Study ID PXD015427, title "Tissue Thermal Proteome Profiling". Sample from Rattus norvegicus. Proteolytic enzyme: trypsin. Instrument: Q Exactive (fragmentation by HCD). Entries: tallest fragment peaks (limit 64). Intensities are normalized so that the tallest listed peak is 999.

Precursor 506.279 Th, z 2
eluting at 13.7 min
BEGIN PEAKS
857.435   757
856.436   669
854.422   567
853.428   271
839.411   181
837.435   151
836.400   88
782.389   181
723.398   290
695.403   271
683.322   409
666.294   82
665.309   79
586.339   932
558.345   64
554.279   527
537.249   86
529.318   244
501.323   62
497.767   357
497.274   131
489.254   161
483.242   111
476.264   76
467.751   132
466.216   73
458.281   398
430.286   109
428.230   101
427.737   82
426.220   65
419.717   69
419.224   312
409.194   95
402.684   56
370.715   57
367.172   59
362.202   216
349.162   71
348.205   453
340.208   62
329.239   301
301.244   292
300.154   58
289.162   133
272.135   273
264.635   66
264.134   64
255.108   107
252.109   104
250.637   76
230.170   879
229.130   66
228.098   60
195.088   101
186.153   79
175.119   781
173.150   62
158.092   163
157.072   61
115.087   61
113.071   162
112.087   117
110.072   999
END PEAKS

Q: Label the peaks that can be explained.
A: 110.072 imm. H | 586.339 b4 | 230.170 tag ion | 175.119 y1 | 554.279 y5 | 683.322 y6 | 458.281 b2 | 497.767 p-NH3++ | 419.224 b6++ | 329.239 b1 | 301.244 a1 | 723.398 b5 | 272.135 y2-NH3 | 695.403 a5 | 529.318 b3 | 362.202 b5++ | 158.092 y1-NH3 | 837.435 b6 | 289.162 y2 | 497.274 p-H2O++ | 112.087 imm. R-NH3 | 483.242 y4 | 430.286 a2 | 252.109 int(HN) | 195.088 int(GH) | 409.194 y3-NH3 | 537.249 y5-NH3 | 666.294 y6-NH3 | 665.309 y6-H2O | 466.216 y4-NH3 | 426.220 y3 | 558.345 a4 | 501.323 a3

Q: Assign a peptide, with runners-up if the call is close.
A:
* [TMT6plex]-VEAGHNR | secure, 99%

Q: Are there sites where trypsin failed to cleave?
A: Missed sites: 0.

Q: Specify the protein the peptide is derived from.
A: Golgin A3 (Golga3, D3ZLD5), residues 1196 to 1202.

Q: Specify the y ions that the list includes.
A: y1, y2, y3, y4, y5 and y6.